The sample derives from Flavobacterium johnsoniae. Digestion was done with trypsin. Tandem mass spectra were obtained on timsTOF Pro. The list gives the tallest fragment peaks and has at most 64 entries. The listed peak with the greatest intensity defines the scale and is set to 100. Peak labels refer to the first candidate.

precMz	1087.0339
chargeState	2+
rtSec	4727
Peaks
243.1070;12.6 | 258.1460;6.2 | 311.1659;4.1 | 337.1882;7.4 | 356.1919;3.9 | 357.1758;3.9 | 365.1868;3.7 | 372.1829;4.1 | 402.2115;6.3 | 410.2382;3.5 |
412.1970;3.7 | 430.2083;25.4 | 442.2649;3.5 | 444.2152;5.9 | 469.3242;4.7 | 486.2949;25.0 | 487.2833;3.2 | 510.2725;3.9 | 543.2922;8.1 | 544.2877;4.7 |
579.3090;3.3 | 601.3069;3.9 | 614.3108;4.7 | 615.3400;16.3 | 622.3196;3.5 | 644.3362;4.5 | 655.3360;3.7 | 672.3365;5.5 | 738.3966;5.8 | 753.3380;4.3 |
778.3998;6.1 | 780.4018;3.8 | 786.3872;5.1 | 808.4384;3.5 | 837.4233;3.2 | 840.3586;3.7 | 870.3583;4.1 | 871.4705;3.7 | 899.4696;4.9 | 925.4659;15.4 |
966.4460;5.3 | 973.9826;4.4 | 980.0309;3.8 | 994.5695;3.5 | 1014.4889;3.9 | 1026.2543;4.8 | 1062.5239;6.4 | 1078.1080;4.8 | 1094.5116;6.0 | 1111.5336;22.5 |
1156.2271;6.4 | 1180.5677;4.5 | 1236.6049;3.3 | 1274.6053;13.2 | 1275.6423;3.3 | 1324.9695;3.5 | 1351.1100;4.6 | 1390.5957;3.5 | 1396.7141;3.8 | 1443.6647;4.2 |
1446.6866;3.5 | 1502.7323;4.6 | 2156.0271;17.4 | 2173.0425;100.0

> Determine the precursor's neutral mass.
2172.053 Da, calculated as (m/z − 1.00728) × 2.

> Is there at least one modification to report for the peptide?
None.

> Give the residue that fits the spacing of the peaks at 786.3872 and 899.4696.
The spacing of 113.0824 matches leucine or isoleucine (L/I), whose residue mass is 113.0841.

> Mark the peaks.
258.1460 y(2)-H2O
357.1758 internal-IEN
412.1970 b(4)-H2O
430.2083 b(4)
486.2949 y(4)
543.2922 b(5)
615.3400 y(5)
672.3365 b(6)
778.3998 y(6)
786.3872 b(7)
871.4705 a(8)
899.4696 b(8)
925.4659 y(7)
1062.5239 b(9)
1094.5116 y(9)-NH3
1111.5336 y(9)
1274.6053 y(10)

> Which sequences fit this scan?
#1 INAMIENIYGEFYEPLEK - 99%

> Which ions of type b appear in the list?
b4, b5, b6, b7, b8 and b9.

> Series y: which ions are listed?
y4, y5, y6, y7, y9 and y10.

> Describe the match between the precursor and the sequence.
Against the calculated m/z of 1087.0297, the error is +3.8 ppm.